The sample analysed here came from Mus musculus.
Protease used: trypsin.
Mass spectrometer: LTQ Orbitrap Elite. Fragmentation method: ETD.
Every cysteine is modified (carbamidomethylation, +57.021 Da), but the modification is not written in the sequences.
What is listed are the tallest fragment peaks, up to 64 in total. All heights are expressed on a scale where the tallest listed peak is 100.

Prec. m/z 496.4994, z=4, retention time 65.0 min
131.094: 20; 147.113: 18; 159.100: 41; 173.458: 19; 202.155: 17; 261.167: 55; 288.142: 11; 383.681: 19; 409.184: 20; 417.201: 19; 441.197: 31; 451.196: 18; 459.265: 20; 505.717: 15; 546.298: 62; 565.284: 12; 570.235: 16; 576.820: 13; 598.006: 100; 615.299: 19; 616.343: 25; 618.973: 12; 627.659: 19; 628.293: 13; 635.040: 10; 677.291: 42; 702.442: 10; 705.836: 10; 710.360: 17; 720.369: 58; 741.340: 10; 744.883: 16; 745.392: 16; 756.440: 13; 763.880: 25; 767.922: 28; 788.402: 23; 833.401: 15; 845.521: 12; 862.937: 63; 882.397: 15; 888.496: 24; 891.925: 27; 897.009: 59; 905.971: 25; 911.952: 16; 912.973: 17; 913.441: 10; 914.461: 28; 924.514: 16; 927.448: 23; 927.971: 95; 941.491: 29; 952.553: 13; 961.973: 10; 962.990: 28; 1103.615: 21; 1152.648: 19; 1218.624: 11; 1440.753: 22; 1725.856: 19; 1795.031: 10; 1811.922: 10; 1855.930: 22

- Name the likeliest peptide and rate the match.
  1) LASLTSRVEEDSNRDYK 0.99

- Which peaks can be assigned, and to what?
  441.197: z7^2+, 891.925: z15^2+, 788.402: c14^2+, 927.448: c16^2+, 1103.615: c10, 409.184: z3, 131.094: z1, 383.681: z6^2+, 147.113: y1, 202.155: c2, 710.360: c13^2+, 570.235: z9^2+, 505.717: z8^2+, 882.397: z7+1, 565.284: z4, 845.521: c8, 1218.624: c11, 741.340: z12^2+

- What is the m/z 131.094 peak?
  m/z 131.094 is identified as z1, representing the last residue (K), charge 1+.

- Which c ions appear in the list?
  c2, c8, c10, c11, c13, c14 and c16.

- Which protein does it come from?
  Protein phosphatase 1 regulatory subunit 12B (Ppp1r12b, Q8BG95), residues 861 to 877.

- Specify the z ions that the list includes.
  z1, z3, z4, z6, z7, z8, z9, z12 and z15.